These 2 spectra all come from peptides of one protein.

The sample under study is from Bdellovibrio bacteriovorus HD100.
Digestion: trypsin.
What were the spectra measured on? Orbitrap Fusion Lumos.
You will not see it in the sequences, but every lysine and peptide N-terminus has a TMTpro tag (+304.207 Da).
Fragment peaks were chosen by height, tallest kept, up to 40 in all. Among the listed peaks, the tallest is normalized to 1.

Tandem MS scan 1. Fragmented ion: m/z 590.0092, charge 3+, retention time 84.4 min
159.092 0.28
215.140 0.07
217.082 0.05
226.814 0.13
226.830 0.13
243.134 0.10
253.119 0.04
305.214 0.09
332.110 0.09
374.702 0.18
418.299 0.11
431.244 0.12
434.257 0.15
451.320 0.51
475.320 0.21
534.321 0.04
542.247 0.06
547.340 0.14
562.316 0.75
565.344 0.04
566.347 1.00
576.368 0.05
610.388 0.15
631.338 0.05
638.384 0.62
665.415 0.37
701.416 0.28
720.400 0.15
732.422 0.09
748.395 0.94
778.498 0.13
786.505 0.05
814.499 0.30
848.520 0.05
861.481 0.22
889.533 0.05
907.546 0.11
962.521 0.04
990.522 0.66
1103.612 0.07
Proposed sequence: EQWLELVDK
Estimated confidence: secure, 99%
Marked peaks:
159.092 0.28 immonium W
215.140 0.07 int(LE-CO)
217.082 0.05 none
226.814 0.13 none
226.830 0.13 none
243.134 0.10 int(LE)
253.119 0.04 none
305.214 0.09 intact tag
332.110 0.09 none
374.702 0.18 none
418.299 0.11 none
431.244 0.12 none
434.257 0.15 b1+
451.320 0.51 y1+
475.320 0.21 none
534.321 0.04 a2+
542.247 0.06 none
547.340 0.14 none
562.316 0.75 b2+
565.344 0.04 none
566.347 1.00 y2+
576.368 0.05 none
610.388 0.15 none
631.338 0.05 none
638.384 0.62 none
665.415 0.37 y3+
701.416 0.28 none
720.400 0.15 a3+
732.422 0.09 none
748.395 0.94 b3+
778.498 0.13 y4+
786.505 0.05 none
814.499 0.30 none
848.520 0.05 none
861.481 0.22 b4+
889.533 0.05 y5-H2O+
907.546 0.11 y5+
962.521 0.04 a5+
990.522 0.66 b5+
1103.612 0.07 b6+

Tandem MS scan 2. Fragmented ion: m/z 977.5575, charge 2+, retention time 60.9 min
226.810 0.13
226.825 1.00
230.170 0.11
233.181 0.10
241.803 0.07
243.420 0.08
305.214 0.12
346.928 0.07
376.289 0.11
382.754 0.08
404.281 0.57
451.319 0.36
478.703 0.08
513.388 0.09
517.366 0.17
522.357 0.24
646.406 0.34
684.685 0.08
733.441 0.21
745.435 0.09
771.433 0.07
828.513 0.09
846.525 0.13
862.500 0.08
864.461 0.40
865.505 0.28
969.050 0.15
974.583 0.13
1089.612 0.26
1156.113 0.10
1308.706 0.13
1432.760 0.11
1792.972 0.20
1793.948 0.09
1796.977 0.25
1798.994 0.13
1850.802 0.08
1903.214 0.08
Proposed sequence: VIESIQDGNTAAK
Estimated confidence: secure, 99%
Marked peaks:
226.810 0.13 none
226.825 1.00 none
230.170 0.11 none
233.181 0.10 none
241.803 0.07 none
243.420 0.08 none
305.214 0.12 intact tag
346.928 0.07 none
376.289 0.11 a1+
382.754 0.08 none
404.281 0.57 b1+
451.319 0.36 y1+
478.703 0.08 none
513.388 0.09 none
517.366 0.17 b2+
522.357 0.24 y2+
646.406 0.34 b3+
684.685 0.08 none
733.441 0.21 b4+
745.435 0.09 none
771.433 0.07 none
828.513 0.09 b5-H2O+
846.525 0.13 b5+
862.500 0.08 none
864.461 0.40 none
865.505 0.28 y6+
969.050 0.15 precursor-NH3++
974.583 0.13 b6+
1089.612 0.26 b7+
1156.113 0.10 none
1308.706 0.13 y10+
1432.760 0.11 b11+
1792.972 0.20 none
1793.948 0.09 none
1796.977 0.25 none
1798.994 0.13 none
1850.802 0.08 none
1903.214 0.08 none

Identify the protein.
Phosphatidylglycerol--prolipoprotein diacylglyceryl transferase (lgt, P60967).

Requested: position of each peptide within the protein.
EQWLELVDK (197-205), VIESIQDGNTAAK (223-235).

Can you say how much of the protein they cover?
Out of 352 residues, 22; that is 6%.